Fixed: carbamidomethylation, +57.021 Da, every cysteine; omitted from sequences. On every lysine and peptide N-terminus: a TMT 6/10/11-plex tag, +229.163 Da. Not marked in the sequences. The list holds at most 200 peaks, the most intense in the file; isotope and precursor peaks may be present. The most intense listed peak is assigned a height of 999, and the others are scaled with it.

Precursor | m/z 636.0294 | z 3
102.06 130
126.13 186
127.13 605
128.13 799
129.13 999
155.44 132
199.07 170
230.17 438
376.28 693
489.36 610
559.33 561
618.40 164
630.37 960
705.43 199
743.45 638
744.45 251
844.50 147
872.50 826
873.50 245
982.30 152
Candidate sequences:
1) LSEALELSESELK - 99%
Mods: only the fixed ones; Formula: C78[13C]8H146N16[15N]2O29; Precursor mass error: -2.5 ppm; Share of listed intensity explained: 95%; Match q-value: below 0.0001; Source protein: Tektin (tekt1, A0A0R4IRF0); Protein positions: 351-363; Organism: Danio rerio; Observed mass: 1905.066 Da
Annotated peaks:
| m/z | ion |
|---|---|
| 129.13 | reporter |
| 630.37 | b4 |
| 872.50 | b6 |
| 128.13 | reporter |
| 376.28 | y1 |
| 743.45 | b5 |
| 489.36 | y2 |
| 127.13 | reporter |
| 559.33 | b3 |
| 230.17 | tag ion |
| 744.45 | b5 iso1 |
| 873.50 | b6 iso1 |
| 705.43 | y4 |
| 126.13 | reporter |
| 618.40 | y3 |
| 844.50 | a6 |
| 102.06 | Imm-E |

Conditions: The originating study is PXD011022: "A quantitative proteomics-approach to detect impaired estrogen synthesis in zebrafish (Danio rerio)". The analysed material came from Danio rerio. Sample details: material: testis; time: 21 days exposure. Digestion protease: trypsin. Tandem mass spectra were obtained on Q Exactive.